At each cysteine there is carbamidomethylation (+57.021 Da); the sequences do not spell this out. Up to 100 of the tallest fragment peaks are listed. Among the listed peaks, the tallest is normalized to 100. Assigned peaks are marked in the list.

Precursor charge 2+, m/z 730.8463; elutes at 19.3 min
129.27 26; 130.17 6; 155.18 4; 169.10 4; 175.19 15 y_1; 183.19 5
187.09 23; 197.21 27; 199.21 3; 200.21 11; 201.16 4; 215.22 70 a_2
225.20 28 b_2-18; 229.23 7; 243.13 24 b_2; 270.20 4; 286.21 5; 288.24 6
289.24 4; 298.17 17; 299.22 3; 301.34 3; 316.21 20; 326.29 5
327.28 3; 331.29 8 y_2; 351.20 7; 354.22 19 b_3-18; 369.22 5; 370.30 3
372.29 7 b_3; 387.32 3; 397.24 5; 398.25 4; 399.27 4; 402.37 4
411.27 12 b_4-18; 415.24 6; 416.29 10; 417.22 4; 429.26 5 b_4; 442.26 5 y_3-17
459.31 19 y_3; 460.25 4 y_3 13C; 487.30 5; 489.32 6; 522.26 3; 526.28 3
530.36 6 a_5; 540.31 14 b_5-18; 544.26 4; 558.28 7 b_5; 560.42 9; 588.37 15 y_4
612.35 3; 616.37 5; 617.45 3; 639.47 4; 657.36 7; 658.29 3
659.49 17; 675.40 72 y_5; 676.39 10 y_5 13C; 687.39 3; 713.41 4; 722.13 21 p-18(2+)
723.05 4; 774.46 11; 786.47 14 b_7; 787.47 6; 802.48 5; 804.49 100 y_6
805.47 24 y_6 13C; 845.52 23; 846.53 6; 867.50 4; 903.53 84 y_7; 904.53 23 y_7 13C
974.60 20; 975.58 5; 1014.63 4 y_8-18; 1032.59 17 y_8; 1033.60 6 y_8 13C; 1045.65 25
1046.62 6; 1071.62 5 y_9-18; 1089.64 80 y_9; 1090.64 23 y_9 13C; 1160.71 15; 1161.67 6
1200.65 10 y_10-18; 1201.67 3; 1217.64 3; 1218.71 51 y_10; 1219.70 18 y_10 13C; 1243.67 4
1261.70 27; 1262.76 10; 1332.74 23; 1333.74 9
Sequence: ELEGEVESEQK[Formyl]R (confidence 90%)
Mods: formylation on K11 | Elemental formula: C59H97N17O26 | Calculated monoisotopic mass: 1459.6791 Da | Precursor error: -0.7 ppm | Intensity explained: 60% | Backbone bonds with an ion: 10 of 11 | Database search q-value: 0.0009 | Precursor neutral mass: 1459.678 Da

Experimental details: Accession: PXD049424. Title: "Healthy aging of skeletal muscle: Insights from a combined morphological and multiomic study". Organism(s): Homo sapiens. Conditions of this sample: material: skeletal muscle biopsy; clinical group: healthy (no neuromuscular disorder); extract: whole tissue protein lysate, tryptic digest. Proteins were proteolysed with trypsin. Recorded with HCD fragmentation (instrument: Orbitrap Fusion Lumos). Expect fragment mass errors of up to 0.5 m/z.